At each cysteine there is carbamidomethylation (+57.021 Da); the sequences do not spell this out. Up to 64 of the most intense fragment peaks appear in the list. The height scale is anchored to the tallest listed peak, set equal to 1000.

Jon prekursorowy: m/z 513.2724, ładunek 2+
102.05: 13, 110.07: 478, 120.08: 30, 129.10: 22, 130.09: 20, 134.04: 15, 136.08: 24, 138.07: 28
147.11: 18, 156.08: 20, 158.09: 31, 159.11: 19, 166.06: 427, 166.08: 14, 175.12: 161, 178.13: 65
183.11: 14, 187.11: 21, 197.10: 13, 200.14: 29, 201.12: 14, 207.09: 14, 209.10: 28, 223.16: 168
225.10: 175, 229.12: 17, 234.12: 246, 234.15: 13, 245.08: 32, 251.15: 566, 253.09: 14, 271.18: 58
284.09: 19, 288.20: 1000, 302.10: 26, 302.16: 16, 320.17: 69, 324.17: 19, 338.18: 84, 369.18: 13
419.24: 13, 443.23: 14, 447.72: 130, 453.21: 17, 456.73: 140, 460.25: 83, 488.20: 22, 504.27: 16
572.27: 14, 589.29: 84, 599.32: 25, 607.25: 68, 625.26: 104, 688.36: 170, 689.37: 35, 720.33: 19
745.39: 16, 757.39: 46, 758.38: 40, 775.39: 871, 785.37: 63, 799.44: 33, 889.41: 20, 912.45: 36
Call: IHSVEGDLR
Match confidence: 99%
Modified residues: none
Theoretical neutral mass: 1024.5302 Da
Intensity explained: 75%
Explained peaks:
102.05: 13 [immonium E], 110.07: 478 [immonium H], 120.08: 30 [?], 129.10: 22 [?], 130.09: 20 [?], 134.04: 15 [?], 136.08: 24 [?], 138.07: 28 [?]
147.11: 18 [?], 156.08: 20 [?], 158.09: 31 [y1-17], 159.11: 19 [int. SV-28], 166.06: 427 [?], 166.08: 14 [?], 175.12: 161 [y1], 178.13: 65 [?]
183.11: 14 [?], 187.11: 21 [int. SV], 197.10: 13 [int. HS-28], 200.14: 29 [?], 201.12: 14 [int. VE-28], 207.09: 14 [int. HS-18], 209.10: 28 [?], 223.16: 168 [a2]
225.10: 175 [int. HS], 229.12: 17 [int. VE], 234.12: 246 [?], 234.15: 13 [?], 245.08: 32 [?], 251.15: 566 [b2], 253.09: 14 [?], 271.18: 58 [y2-17]
284.09: 19 [int. EGD-18], 288.20: 1000 [y2], 302.10: 26 [int. EGD], 302.16: 16 [?], 320.17: 69 [b3-18], 324.17: 19 [int. HSV], 338.18: 84 [b3], 369.18: 13 [?]
419.24: 13 [b4-18], 443.23: 14 [y4-17], 447.72: 130 [y8-18(2+)], 453.21: 17 [int. HSVE], 456.73: 140 [y8(2+)], 460.25: 83 [y4], 488.20: 22 [?], 504.27: 16 [p-18(2+)]
572.27: 14 [y5-17], 589.29: 84 [y5], 599.32: 25 [?], 607.25: 68 [?], 625.26: 104 [?], 688.36: 170 [y6], 689.37: 35 [?], 720.33: 19 [b7-18]
745.39: 16 [?], 757.39: 46 [y7-18], 758.38: 40 [?], 775.39: 871 [y7], 785.37: 63 [?], 799.44: 33 [?], 889.41: 20 [?], 912.45: 36 [y8]

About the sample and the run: Experimental condition: run type: standard. Fragmentation: HCD. No biological sample was used; the peptides were synthesised.